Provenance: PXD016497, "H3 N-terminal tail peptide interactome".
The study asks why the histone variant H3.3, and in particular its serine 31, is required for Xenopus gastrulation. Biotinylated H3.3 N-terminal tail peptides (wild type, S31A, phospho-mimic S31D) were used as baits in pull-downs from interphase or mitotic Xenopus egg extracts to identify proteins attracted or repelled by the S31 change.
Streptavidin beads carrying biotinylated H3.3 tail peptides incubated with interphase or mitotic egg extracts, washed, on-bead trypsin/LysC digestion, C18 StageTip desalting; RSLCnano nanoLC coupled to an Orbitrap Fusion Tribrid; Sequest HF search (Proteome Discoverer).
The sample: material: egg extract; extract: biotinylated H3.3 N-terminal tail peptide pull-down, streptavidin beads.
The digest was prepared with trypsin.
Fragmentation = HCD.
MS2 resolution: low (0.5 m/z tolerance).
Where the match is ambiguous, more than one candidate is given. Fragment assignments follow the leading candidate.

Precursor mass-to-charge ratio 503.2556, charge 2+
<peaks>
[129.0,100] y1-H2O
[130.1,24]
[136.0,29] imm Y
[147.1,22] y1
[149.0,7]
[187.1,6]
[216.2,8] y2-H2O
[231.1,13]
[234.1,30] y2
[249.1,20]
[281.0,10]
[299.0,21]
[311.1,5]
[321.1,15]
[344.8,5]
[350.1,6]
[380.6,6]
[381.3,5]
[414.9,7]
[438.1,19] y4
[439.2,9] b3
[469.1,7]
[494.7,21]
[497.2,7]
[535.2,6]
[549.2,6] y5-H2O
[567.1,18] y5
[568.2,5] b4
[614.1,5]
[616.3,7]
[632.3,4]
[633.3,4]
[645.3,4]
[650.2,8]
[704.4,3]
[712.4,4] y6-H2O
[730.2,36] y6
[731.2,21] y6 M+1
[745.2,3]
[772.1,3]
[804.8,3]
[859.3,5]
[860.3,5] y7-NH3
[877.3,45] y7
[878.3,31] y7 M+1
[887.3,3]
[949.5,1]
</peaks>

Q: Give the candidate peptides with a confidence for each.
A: KFYEGFSK - confident

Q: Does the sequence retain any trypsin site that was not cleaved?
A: 1 left uncut: after K1.

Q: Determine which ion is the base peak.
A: The identity of the m/z 129.0 peak is y1-H2O: the last residue (K), charge 1+ after loss of water.

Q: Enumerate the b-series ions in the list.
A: b3 and b4.

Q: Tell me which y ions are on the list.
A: y1, y2, y4, y5, y6 and y7.